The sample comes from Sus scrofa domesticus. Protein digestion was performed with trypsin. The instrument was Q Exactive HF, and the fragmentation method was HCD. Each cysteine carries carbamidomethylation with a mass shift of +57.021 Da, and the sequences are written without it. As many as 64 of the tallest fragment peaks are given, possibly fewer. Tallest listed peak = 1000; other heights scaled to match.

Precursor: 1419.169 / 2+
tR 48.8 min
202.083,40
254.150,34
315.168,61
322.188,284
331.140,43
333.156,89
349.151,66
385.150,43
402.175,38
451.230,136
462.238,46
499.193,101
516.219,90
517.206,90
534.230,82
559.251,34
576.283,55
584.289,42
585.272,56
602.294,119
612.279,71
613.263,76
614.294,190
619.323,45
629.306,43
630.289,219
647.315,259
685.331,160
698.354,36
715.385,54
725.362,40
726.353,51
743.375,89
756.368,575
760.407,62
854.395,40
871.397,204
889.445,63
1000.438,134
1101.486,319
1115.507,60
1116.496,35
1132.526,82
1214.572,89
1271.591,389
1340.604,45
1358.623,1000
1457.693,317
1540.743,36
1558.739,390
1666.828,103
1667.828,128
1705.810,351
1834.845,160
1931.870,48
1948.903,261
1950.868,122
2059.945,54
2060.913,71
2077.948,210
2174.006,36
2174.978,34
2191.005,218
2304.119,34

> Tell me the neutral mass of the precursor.
2836.323 Da = 2 × (m/z − 1.00728).

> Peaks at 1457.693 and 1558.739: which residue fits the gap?
Difference 101.046, in line with threonine (T) (residue mass 101.048).

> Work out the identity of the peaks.
202.08 internal-SN; 315.17 internal-SNI; 322.19 y2; 331.14 internal-NFS-H2O; 333.16 b3; 349.15 internal-NFS; 402.18 b4-H2O; 451.23 y3; 462.24 internal-FSNI; 516.22 b5-H2O; 517.21 b5-NH3; 534.23 b5; 614.29 y4; 619.32 a6; 629.31 b6-H2O; 630.29 b6-NH3; 647.32 b6; 685.33 y5; 743.38 b7-NH3; 756.37 y6; 760.41 b7; 871.40 y7; 889.45 b8; 1000.44 y8; 1101.49 y9; 1115.51 b10-NH3; 1132.53 b10; 1214.57 y10; 1271.59 y11; 1340.60 y12-H2O; 1358.62 y12; 1457.69 y13; 1540.74 y14-H2O; 1558.74 y14; 1705.81 y15; 1834.85 y16; 1931.87 y17-NH3; 1948.90 y17; 2060.91 y18-NH3; 2077.95 y18; 2174.01 y19-NH3; 2191.01 y19; 2304.12 y20

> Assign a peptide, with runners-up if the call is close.
1. ANFSNILENEFTVSGLTEDAAYEFR	99%

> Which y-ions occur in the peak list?
y2, y3, y4, y5, y6, y7, y8, y9, y10, y11, y12, y13, y14, y15, y16, y17, y18, y19 and y20.

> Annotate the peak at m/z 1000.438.
The peak at m/z 1000.438 belongs to y8, i.e. the last 8 residues (EDAAYEFR), charge 1+.